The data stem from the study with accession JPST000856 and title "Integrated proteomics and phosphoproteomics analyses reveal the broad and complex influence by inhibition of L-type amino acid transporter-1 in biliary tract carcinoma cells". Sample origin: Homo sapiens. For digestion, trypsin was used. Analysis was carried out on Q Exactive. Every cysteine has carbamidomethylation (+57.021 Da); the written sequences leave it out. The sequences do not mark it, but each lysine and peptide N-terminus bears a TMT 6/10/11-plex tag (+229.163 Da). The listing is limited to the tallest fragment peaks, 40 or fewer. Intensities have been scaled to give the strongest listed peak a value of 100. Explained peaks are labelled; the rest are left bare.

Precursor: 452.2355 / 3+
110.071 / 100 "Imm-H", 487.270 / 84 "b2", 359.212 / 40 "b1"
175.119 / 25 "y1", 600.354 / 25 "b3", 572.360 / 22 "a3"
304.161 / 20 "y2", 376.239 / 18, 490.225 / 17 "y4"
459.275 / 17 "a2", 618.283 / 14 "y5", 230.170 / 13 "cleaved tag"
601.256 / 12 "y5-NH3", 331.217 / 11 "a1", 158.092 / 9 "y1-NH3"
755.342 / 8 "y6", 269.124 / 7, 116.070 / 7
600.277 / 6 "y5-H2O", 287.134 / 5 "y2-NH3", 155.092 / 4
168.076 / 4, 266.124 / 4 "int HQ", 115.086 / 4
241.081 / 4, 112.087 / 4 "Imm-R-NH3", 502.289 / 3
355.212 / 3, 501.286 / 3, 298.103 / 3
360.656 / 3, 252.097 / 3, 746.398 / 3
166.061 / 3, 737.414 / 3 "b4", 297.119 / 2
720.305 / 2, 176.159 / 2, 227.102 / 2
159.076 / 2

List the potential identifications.
EQIHQGEER, almost certain, 99%